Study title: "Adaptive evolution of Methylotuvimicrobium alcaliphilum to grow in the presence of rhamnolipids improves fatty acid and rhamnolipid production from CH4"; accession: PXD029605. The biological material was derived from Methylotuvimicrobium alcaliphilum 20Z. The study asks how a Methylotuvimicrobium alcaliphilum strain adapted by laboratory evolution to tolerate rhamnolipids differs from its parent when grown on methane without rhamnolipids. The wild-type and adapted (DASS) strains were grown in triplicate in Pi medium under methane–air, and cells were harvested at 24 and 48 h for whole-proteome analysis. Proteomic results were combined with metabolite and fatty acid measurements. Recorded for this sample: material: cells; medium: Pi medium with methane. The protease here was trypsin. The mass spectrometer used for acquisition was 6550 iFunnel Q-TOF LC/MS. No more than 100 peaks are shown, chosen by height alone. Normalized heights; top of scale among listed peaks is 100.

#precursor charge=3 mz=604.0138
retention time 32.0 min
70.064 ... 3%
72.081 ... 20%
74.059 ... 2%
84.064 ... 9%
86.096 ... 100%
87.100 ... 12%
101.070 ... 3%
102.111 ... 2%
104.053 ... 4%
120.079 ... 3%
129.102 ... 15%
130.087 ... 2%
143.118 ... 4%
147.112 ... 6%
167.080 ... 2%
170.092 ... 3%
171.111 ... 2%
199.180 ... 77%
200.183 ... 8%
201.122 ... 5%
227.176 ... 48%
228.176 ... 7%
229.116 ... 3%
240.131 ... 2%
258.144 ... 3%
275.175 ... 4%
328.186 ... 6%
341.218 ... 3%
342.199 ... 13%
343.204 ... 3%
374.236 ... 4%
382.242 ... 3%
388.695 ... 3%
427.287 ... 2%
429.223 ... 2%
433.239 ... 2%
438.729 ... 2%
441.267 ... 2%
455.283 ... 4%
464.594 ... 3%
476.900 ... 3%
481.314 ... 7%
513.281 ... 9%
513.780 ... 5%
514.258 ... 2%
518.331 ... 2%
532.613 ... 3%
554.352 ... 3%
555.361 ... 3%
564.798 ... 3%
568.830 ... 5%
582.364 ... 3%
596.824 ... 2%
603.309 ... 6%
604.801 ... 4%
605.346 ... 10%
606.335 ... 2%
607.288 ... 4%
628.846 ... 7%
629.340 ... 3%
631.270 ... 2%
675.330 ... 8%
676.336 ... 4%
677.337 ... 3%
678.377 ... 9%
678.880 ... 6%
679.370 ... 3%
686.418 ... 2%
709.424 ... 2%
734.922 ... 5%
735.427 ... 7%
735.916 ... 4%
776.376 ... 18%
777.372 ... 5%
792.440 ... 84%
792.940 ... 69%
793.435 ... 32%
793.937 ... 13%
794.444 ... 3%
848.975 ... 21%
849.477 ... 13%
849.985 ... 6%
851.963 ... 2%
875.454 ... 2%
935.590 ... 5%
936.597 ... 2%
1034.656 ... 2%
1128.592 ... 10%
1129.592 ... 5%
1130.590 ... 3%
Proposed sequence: ILDIVKPGVVTGEDVQK
Est. probability: 99%
Runners-up: none
Modified residues: none; Mass error: -2.9 ppm; Cleavages seen: 12 of 16; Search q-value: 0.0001; From protein: Fructose-bisphosphate aldolase (fbaA, G4T0J9); Position in protein: 5-21; Organism: Methylotuvimicrobium alcaliphilum
Peaks accounted for: immonium P at 70.06 | immonium V at 72.08 | y1²⁺ at 74.06 | immonium L/I at 86.10 | immonium L/I M+1 at 87.10 | immonium Q at 101.07 | y1-H2O at 129.10 | y1-NH3 at 130.09 | y1 at 147.11 | a2 at 199.18 | a2 M+1 at 200.18 | VT internal at 201.12 | b2 at 227.18 | LD internal at 229.12 | y2-NH3 at 258.14 | y2 at 275.18 | DIV internal at 328.19 | b3 at 342.20 | b3 M+1 at 343.20 | y3 at 374.24 | VKPG internal at 382.24 | y7²⁺ at 388.70 | a4 at 427.29 | y8-H2O²⁺ at 429.22 | LDIV internal at 441.27 | b4 at 455.28 | b5 at 554.35 | y11²⁺ at 564.80 | y12²⁺ at 628.85 | y6 at 675.33 | y6 M+1 at 676.34 | y6 M+2 at 677.34 | y13²⁺ at 678.38 | y13²⁺ M+1 at 678.88 | y14²⁺ at 734.92 | y14²⁺ M+1 at 735.43 | y7 at 776.38 | y7 M+1 at 777.37 | y15²⁺ at 792.44 | y15²⁺ M+1 at 792.94 | y15²⁺ M+2 at 793.44 | y15²⁺ M+3 at 793.94 | y16²⁺ at 848.98 | y16²⁺ M+1 at 849.48 | y16²⁺ M+2 at 849.99 | y8 at 875.45 | b9 at 935.59 | b9 M+1 at 936.60 | b10 at 1034.66 | y11 at 1128.59 | y11 M+1 at 1129.59 | y11 M+2 at 1130.59